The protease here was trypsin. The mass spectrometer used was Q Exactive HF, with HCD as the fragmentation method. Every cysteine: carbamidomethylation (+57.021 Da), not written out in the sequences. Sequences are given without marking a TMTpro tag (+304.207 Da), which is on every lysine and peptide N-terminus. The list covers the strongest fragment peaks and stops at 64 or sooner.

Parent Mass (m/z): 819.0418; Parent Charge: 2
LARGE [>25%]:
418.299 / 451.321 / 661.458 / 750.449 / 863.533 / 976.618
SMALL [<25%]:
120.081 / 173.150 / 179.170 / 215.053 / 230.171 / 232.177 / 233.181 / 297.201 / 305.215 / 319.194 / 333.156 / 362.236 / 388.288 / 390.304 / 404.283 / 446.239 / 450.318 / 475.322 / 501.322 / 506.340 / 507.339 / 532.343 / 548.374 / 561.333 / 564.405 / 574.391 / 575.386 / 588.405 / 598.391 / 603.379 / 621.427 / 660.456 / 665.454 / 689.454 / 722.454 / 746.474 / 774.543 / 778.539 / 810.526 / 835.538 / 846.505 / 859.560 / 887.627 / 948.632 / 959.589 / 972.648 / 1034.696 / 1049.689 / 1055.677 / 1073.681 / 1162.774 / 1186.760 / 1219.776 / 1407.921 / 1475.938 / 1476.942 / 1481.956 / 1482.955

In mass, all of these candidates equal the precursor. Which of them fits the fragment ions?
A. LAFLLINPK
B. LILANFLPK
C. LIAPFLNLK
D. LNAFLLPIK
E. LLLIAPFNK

(D)
For the b and y ions, the match counts are 5 for A, 7 for B, 6 for C, 14 for D and 4 for E.

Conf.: 90%
Annotated peaks: 451.321 [y1] | 564.405 [y2] | 661.458 [y3] | 774.543 [y4] | 887.627 [y5] | 1034.696 [y6] | 1219.776 [y8] | 418.299 [b1] | 532.343 [b2] | 603.379 [b3] | 750.449 [b4] | 863.533 [b5] | 976.618 [b6] | 1186.760 [b8] | 846.505 [b5-17] | 959.589 [b6-17] | 390.304 [a1] | 575.386 [a3] | 722.454 [a4] | 835.538 [a5] | 810.526 [p-17^2] | 333.156 [int(NAF)] | 446.239 [int(NAFL)] | 120.081 [F immonium] | 305.215 [tag ion]